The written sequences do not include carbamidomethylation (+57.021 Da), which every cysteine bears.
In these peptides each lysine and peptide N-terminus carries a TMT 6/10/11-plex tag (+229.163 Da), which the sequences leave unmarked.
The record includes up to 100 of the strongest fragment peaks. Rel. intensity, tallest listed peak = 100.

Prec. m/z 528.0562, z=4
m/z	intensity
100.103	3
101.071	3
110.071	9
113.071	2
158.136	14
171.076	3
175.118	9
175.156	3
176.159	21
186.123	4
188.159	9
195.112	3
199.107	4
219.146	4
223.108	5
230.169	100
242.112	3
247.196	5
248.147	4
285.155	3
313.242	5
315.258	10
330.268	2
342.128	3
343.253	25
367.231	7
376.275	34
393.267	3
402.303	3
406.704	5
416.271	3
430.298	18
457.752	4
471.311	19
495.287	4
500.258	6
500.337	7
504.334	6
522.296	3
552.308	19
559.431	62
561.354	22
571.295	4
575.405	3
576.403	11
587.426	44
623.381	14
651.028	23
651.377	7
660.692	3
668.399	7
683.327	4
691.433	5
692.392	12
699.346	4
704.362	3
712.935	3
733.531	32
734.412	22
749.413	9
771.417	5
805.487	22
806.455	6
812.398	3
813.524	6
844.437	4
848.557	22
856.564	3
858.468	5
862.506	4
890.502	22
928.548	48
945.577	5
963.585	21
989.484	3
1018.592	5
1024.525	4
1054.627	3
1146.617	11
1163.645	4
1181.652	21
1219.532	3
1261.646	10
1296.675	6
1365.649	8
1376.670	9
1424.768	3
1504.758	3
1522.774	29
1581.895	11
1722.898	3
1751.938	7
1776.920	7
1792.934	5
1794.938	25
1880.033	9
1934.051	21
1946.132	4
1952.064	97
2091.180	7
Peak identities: 230.169 (intact tag); 342.128 (internal PED); 376.275 (y1); 416.271 (y3-NH3^2); 559.431 (a1); 587.426 (b1); 704.362 (y7-H2O^2); 733.531 (y2); 813.524 (b3); 848.557 (y3); 858.468 (b8-H2O^2); 928.548 (b4); 945.577 (y4-H2O); 963.585 (y4); 1146.617 (b5); 1163.645 (y5-H2O); 1181.652 (y5); 1261.646 (b6); 1296.675 (y6); 1376.670 (b7); 1504.758 (y8-H2O); 1522.774 (y8)
Putative IDs:
- KPEDW[+31.9898]DDKK: highly likely
Formula: C83[13C]16H157N17[15N]4O28
Precursor mass error: +1.5 ppm
Matched intensity: 41%
Bond coverage: 7 of 8
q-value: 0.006
Source protein: Calreticulin (NEMVEDRAFT_v1g61368, A7RK57)
Protein positions: 186-194
Taxon: Nematostella vectensis
Neutral mass: 2108.196 Da

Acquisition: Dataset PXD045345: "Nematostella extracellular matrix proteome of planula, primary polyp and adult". Origin (species): Nematostella vectensis. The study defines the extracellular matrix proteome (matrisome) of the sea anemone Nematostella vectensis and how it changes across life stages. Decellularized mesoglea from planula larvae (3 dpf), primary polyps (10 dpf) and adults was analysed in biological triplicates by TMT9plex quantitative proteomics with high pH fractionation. Enzyme: trypsin. Data acquired on Q Exactive.